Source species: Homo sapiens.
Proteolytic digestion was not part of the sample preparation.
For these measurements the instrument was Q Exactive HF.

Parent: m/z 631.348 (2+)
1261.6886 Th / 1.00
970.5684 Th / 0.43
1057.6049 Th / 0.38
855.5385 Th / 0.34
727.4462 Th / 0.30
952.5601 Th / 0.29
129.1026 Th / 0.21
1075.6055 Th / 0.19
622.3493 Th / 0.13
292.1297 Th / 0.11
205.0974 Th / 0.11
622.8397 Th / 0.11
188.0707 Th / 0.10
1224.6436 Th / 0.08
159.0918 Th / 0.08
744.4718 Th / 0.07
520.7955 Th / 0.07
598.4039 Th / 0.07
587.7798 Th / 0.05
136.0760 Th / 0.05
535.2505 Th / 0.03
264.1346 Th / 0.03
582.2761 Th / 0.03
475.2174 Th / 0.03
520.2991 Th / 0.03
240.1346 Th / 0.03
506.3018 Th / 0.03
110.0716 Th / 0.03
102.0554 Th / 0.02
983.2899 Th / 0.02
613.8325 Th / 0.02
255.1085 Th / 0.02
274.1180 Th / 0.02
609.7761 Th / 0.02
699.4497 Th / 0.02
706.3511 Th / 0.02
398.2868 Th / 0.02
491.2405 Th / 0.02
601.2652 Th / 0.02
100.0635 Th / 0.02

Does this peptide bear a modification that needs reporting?
No, none.

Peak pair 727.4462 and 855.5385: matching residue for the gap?
Spacing 128.0923 -> lysine (K), residue mass 128.0950.

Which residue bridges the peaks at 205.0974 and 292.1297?
The spacing of 87.0323 matches serine (S), whose residue mass is 87.0320.

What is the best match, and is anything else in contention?
RIKSLEKDSW (0.99)

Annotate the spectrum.
102.0554 -> immonium E, 159.0918 -> immonium W, 205.0974 -> y1, 274.1180 -> y2-H2O, 292.1297 -> y2, 398.2868 -> b3, 520.2991 -> b9-H2O++, 520.7955 -> b9-NH3++, 535.2505 -> y4, 598.4039 -> b5, 622.3493 -> p-H2O++, 622.8397 -> p-NH3++, 699.4497 -> a6, 727.4462 -> b6, 855.5385 -> b7, 952.5601 -> b8-H2O, 970.5684 -> b8, 1057.6049 -> b9, 1261.6886 -> p

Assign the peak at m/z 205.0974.
The ion observed at m/z 205.0974 is y1. It represents the last residue (W), charge 1+.